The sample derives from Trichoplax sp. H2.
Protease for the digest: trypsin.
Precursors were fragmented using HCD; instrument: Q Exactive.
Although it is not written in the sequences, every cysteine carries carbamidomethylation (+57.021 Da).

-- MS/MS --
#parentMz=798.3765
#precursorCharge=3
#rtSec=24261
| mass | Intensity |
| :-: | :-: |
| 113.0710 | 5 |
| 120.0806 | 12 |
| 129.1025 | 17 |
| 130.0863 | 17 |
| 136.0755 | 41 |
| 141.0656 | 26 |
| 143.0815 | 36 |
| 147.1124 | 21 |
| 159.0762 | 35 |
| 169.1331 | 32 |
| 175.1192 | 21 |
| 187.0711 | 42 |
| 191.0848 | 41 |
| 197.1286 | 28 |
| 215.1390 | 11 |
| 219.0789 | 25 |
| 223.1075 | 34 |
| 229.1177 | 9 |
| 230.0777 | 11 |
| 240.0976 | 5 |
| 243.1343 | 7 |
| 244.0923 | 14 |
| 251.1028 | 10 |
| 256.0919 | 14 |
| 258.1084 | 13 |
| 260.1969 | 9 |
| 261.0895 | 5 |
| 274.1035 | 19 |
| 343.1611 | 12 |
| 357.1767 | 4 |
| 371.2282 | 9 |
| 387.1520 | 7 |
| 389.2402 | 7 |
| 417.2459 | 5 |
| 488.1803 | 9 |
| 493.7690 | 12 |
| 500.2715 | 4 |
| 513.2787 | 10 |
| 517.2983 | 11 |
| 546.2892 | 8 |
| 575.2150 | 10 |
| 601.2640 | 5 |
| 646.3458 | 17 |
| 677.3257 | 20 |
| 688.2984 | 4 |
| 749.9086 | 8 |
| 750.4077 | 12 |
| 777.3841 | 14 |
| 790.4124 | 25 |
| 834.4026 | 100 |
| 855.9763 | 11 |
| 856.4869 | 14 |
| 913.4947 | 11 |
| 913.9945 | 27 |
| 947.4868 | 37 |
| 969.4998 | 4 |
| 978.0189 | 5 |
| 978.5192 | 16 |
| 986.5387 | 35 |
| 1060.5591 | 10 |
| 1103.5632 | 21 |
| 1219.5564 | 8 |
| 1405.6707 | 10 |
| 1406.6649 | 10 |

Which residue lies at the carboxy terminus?
Lysine, i.e. K.

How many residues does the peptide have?
The peptide has 21 residues.

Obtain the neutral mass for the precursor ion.
The m/z less the proton mass (1.00728), all multiplied by 3, is 2392.108 Da.

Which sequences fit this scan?
SMEGTLEDQLDNLLGMEQEIK
Est. probability: 99%

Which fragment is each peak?
147.1124 = y1; 260.1969 = y2; 389.2402 = y3; 517.2983 = y4; 646.3458 = y5; 777.3841 = y6; 834.4026 = y7; 947.4868 = y8; 1060.5591 = y9; 219.0789 = b2; 129.1025 = y1-H2O; 130.0863 = y1-NH3; 371.2282 = y3-H2O; 500.2715 = y4-NH3; 488.1803 = b5-H2O; 601.2640 = b6-H2O; 191.0848 = a2; 343.1611 = internal-LDN; 357.1767 = internal-DQL; 387.1520 = internal-EQE
Further peaks fit a co-eluting peptide: GESYEDLVNRLEPVIMELER, charge 3, m/z 797.73; its peaks: 175.1192 = y1; 187.0711 = b2; 274.1035 = b3; 417.2459 = y3; 546.2892 = y4; 677.3257 = y5; 790.4124 = y6; 986.5387 = y8